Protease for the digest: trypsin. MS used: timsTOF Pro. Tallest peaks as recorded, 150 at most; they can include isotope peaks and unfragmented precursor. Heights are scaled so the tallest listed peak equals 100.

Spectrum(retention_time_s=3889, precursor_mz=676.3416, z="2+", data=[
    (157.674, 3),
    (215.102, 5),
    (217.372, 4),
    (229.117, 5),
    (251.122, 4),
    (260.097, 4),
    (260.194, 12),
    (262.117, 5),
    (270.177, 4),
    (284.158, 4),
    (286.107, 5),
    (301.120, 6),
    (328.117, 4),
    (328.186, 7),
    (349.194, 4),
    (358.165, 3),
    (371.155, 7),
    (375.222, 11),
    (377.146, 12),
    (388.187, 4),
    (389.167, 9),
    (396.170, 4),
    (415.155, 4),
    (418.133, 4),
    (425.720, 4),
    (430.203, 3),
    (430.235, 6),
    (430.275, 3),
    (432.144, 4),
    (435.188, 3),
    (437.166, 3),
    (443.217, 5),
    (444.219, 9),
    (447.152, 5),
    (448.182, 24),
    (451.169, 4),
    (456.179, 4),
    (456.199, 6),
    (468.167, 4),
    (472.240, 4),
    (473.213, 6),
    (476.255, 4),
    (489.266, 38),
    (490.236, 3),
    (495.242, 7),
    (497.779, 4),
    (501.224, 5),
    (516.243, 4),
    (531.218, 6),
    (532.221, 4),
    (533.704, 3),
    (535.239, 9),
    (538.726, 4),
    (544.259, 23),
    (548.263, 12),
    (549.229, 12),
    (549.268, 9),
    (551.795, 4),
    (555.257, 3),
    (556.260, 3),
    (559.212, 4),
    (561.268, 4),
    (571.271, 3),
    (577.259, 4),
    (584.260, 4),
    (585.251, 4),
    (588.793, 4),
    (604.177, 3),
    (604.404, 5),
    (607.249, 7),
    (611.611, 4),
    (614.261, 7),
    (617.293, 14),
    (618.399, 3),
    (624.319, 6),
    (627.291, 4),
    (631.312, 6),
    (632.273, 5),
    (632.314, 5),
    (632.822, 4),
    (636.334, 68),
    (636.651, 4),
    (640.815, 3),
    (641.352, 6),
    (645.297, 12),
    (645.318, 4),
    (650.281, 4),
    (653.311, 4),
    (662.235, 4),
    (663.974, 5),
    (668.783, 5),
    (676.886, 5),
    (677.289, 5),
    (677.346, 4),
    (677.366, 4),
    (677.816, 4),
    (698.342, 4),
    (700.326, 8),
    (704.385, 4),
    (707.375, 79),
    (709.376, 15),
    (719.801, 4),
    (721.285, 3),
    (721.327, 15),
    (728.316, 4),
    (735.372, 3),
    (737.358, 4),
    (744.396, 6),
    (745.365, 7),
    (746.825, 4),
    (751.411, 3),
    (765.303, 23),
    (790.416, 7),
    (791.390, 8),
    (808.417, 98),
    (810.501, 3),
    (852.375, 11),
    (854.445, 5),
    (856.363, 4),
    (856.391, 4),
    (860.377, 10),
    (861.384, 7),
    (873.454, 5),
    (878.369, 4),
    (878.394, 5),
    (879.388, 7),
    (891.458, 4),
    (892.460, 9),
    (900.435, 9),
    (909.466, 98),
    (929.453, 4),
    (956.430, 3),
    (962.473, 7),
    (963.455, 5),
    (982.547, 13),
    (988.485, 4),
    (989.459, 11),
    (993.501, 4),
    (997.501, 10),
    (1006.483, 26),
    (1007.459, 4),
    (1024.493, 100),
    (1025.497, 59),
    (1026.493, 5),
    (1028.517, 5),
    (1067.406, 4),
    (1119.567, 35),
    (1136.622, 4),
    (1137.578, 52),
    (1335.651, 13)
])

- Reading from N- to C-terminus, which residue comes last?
  Lysine, written K.

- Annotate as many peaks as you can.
  260.194 (y2); 375.222 (y3); 489.266 (y4); 636.334 (y5); 707.375 (y6); 808.417 (y7); 909.466 (y8); 1024.493 (y9); 1137.578 (y10); 215.102 (b2); 328.186 (b3); 443.217 (b4); 544.259 (b5); 472.240 (y4-17); 790.416 (y7-18); 791.390 (y7-17); 891.458 (y8-18); 1006.483 (y9-18); 1007.459 (y9-17); 1119.567 (y10-18); 627.291 (b6-18); 698.342 (b7-18); 229.117 (ID internal); 262.117 (FN internal); 377.146 (FND internal); 389.167 (DTTA internal); 448.182 (AFND internal); 1025.497 (y9 13C); 1026.493 (y9 13C2)

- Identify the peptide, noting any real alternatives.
  DVIDTTAFNDIK (confident)

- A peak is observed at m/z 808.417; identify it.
  Identity of m/z 808.417: y7 - the last 7 residues (TAFNDIK), charge 1+.

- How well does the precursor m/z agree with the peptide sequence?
  The expected m/z is 676.3406, making the error +1.4 ppm.

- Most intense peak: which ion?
  The m/z 1024.493 peak is y9, meaning the last 9 residues (DTTAFNDIK), charge 1+.